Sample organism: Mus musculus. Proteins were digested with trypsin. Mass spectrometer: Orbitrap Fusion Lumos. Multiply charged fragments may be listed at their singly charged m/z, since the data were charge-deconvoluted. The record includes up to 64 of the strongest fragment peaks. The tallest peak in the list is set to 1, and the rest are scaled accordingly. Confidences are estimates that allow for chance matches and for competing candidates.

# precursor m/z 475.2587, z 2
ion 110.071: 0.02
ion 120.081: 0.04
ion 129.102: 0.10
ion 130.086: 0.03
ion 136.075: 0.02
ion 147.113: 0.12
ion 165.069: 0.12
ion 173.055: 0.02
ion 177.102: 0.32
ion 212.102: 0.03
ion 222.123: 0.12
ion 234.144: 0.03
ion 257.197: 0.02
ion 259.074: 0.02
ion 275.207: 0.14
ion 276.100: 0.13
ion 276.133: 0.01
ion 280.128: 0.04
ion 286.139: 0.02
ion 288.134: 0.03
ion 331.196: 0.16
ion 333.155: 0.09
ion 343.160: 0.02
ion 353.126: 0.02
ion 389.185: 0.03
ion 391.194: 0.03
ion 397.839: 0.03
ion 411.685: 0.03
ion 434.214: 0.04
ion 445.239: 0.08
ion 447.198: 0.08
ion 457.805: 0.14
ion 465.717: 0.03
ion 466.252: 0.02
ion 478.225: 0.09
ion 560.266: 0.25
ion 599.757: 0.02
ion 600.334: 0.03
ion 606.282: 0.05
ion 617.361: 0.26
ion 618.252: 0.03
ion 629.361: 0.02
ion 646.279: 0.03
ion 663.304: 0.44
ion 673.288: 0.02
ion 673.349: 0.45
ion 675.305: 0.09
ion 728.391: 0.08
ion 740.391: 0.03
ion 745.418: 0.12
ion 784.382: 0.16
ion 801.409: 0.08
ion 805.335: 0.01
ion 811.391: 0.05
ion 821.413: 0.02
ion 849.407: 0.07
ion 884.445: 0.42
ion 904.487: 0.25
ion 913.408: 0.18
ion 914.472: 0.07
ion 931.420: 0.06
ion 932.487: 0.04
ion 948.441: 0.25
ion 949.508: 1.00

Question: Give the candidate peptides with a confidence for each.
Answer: (+57.02)-FQNLDKK
ID confidence: 90%
Other possibilities: none close

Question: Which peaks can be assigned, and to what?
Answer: 147.11 y1, 275.21 y2, 617.36 y5, 745.42 y6, 333.16 b2, 447.20 b3, 675.31 b5, 129.10 y1-18, 130.09 y1-17, 257.20 y2-18, 600.33 y5-17, 728.39 y6-17, 177.10 a1, 466.25 precursor-18^2, 949.51 precursor, 343.16 int NLD, 120.08 immonium F